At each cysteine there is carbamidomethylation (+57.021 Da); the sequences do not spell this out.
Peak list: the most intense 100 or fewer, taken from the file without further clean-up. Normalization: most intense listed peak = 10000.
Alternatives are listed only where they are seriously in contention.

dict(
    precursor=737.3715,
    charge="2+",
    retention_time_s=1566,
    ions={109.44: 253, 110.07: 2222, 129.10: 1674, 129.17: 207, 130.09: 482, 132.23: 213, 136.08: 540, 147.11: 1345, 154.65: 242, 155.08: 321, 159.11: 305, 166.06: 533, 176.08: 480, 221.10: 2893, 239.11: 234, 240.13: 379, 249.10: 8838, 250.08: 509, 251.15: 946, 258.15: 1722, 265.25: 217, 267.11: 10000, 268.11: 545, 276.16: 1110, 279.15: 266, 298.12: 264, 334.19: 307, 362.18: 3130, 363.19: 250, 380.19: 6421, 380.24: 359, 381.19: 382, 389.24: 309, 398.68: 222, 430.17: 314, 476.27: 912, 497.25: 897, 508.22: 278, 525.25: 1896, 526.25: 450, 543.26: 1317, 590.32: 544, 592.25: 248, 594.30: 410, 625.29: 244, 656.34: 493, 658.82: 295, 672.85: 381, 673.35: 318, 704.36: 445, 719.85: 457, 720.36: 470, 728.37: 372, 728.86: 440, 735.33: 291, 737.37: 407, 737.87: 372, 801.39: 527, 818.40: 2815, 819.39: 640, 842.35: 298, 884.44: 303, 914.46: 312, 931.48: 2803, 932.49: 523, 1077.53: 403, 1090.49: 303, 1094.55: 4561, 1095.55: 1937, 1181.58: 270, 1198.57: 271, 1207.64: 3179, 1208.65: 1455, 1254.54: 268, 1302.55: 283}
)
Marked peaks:
147.11 → y1 +K
276.16 → y2 +E
389.24 → y3 +I
476.27 → y4 +S
590.32 → y5 +N
704.36 → y6 +N
818.40 → y7 +N
931.48 → y8 +L
1094.55 → y9 +Y
1207.64 → y10 +L
672.85 → y11++ +H
267.11 → b2 +EH
380.19 → b3 +L
543.26 → b4 +Y
656.34 → b5 +L
884.44 → b7 +NN
1198.57 → b10 +NSI
129.10 → y1-H2O
130.09 → y1-NH3
258.15 → y2-H2O
801.39 → y7-NH3
914.46 → y8-NH3
1077.53 → y9-NH3
249.10 → b2-H2O
362.18 → b3-H2O
525.25 → b4-H2O
1181.58 → b10-NH3
239.11 → a2
728.37 → precursor-H2O++
728.86 → precursor-NH3++
737.37 → precursor++
251.15 → internal HL
430.17 → internal NNNS
110.07 → imm. H
136.08 → imm. Y
268.11 → b2 13C
381.19 → b3 13C
526.25 → b4-H2O 13C
673.35 → y11++ 13C
737.87 → precursor++ 13C
932.49 → y8 13C
1095.55 → y9 13C
1208.65 → y10 13C
Call: EHLYLNNNSIEK
Certainty: 99%
PTMs: none; Calculated monoisotopic mass: 1472.7260 Da; Backbone bonds with an ion: 11 of 11; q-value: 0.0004; Protein: Prolargin (PRELP, P51888); Organism: Homo sapiens; Observed mass: 1472.728 Da; Peptide ends: one end was not made by the enzyme

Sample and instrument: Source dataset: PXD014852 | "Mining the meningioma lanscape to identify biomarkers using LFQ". The sample material stems from Homo sapiens. Conditions of this sample: material: brain tumor tissue; clinical group: meningioma. The proteins underwent trypsin digestion. Fragmentation: HCD; instrument: Q Exactive.